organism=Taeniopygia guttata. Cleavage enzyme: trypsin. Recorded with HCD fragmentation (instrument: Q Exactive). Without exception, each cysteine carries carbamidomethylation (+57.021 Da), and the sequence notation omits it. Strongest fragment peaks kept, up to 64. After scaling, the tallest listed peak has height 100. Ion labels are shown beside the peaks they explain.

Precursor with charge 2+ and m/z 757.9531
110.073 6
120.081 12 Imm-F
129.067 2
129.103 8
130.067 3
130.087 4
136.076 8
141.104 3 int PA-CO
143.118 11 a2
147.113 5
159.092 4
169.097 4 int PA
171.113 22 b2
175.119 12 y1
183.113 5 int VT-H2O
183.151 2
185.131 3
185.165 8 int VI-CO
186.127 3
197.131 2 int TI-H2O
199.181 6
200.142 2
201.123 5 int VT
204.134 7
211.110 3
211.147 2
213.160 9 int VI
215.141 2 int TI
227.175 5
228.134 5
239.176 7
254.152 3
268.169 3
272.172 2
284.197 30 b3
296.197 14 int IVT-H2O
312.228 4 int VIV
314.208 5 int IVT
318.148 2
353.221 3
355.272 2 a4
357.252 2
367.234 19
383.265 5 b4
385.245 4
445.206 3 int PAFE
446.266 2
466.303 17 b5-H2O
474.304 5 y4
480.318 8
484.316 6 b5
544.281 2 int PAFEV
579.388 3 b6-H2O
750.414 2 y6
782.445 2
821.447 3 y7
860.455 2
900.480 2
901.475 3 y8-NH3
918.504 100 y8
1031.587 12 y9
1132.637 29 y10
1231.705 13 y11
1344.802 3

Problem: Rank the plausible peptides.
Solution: AVIVTIPAFEVSLR
Reliability: almost certain

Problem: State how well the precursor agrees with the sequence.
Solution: Error in ppm: +3.2 (calculated m/z 757.9507).

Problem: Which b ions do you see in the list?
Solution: b2, b3, b4 and b5.